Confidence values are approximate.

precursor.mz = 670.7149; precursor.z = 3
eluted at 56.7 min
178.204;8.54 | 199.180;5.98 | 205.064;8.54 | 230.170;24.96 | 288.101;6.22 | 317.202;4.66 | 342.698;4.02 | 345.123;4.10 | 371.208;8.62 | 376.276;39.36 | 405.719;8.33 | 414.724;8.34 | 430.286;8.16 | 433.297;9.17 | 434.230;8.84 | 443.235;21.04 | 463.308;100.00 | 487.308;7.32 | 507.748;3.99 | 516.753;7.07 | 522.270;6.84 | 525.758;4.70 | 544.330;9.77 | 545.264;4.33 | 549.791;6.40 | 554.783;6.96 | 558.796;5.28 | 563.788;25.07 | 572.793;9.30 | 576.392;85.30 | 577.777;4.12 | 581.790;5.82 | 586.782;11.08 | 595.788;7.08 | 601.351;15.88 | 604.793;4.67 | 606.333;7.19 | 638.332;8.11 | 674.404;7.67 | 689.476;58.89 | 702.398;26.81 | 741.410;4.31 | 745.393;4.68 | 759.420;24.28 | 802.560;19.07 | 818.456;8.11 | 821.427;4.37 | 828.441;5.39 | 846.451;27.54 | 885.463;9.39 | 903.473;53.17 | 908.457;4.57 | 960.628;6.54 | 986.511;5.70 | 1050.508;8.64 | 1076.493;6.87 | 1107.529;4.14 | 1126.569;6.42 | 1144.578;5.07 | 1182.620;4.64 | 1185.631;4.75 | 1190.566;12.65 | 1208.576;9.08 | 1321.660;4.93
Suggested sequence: [TMT6plex]-SLGGGTGSGM[Oxidation]GTLLISK[TMT6plex]
Estimated confidence: almost certain
Modified residues: a TMT 6/10/11-plex tag on the N-terminus, oxidation on M10 and a TMT 6/10/11-plex tag on K17
Calculated mass: 2009.1233 Da
Precursor error: -0.2 ppm
Neutral mass: 2009.123 Da
Residues whose order the peaks leave open: none
Assignments:
internal-GM[Oxidation]	205.06
intact tag	230.17
b1	317.20
y1	376.28
b2	430.29
y2	463.31
b3	487.31
b4	544.33
y3	576.39
b5	601.35
a6	674.40
y4	689.48
b6	702.40
b7-H2O	741.41
b7	759.42
y5	802.56
a8	818.46
b8-H2O	828.44
b8	846.45
b9-H2O	885.46
b9	903.47
y7	960.63
b10-CH4SO	986.51
b10	1050.51
b11	1107.53
b12-CH4SO	1144.58
b12-H2O	1190.57
b12	1208.58
b13	1321.66

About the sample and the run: Biological source: Mus musculus. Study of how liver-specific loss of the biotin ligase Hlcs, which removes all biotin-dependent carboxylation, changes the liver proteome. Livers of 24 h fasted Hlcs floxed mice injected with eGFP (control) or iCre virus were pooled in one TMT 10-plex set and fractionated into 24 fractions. Conditions of this sample: run type: fraction series; material: liver; genotype: Hlcs floxed; time: 24 h fasted; tmt mix: eGFP-injected control and iCre-injected Hlcs liver knockout; fraction: 11. Protein digestion was performed with trypsin. How were the spectra acquired? On Orbitrap Fusion Lumos, using HCD.